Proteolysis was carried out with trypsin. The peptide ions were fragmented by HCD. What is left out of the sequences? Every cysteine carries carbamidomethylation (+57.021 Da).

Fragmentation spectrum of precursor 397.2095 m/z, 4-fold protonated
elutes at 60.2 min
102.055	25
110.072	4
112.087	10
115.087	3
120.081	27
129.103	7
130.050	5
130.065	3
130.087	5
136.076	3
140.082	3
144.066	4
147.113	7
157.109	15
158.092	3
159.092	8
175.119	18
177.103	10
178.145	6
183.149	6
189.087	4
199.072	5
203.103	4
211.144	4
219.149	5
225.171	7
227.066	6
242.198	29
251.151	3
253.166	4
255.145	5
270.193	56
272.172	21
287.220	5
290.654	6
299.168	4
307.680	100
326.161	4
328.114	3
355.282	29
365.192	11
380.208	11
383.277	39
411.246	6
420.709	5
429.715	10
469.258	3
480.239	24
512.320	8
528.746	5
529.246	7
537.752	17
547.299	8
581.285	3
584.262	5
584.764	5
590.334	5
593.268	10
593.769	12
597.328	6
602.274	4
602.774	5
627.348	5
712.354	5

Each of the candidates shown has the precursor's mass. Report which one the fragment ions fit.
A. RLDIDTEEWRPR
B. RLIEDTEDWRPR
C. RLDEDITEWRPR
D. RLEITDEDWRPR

Final answer: B, RLIEDTEDWRPR.

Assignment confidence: 99%
Matched peaks:
ion	m/z
imm. E	102.055
imm. R-NH3	112.087
y1-H2O	157.109
y1-NH3	158.092
imm. W	159.092
y1	175.119
a2	242.198
b2-NH3	253.166
y2-NH3	255.145
b2	270.193
y2	272.172
y4-NH3^2	299.168
y4^2	307.680
a3	355.282
y5^2	365.192
b3	383.277
y3-NH3	411.246
b7-NH3^2	420.709
y6^2	429.715
y7^2	480.239
b4	512.320
y8-H2O^2	528.746
y8-H2O^2 M+1	529.246
y8^2	537.752
y9-H2O^2	593.268
y9-H2O^2 M+1	593.769
y4-NH3	597.328
y9^2	602.274
y9^2 M+1	602.774
b5	627.348
y5-NH3	712.354